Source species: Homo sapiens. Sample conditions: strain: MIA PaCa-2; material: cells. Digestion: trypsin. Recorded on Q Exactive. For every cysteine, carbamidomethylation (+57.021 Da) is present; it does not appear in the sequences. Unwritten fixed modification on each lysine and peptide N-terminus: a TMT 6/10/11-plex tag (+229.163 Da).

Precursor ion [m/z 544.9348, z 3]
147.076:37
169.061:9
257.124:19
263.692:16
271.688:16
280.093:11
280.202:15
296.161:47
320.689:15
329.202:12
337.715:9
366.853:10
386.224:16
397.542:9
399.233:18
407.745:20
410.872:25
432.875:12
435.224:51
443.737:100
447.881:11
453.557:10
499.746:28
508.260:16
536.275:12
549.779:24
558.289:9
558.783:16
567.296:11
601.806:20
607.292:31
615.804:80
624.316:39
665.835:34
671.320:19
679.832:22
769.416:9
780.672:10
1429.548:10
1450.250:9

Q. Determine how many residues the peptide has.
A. It has 12 residues.

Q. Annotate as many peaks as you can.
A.
147.076,y2
257.124,y3-H2O
271.688,b2²⁺
320.689,b3-NH3²⁺
329.202,b3²⁺
386.224,b4²⁺
435.224,b5-NH3²⁺
443.737,b5²⁺
499.746,b6-NH3²⁺
508.260,b6²⁺
549.779,b7-H2O²⁺
558.783,b7²⁺
607.292,b8-NH3²⁺
615.804,b8²⁺
671.320,b9-NH3²⁺
679.832,b9²⁺

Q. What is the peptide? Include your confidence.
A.
1. RRDNDETNQQGA (0.99)

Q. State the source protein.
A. Ubiquitin carboxyl-terminal hydrolase 39 (USP39, Q53GS9), residues 554 to 565.

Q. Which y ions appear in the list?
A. y2.

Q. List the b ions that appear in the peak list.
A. b2, b3, b4, b5, b6, b7, b8 and b9.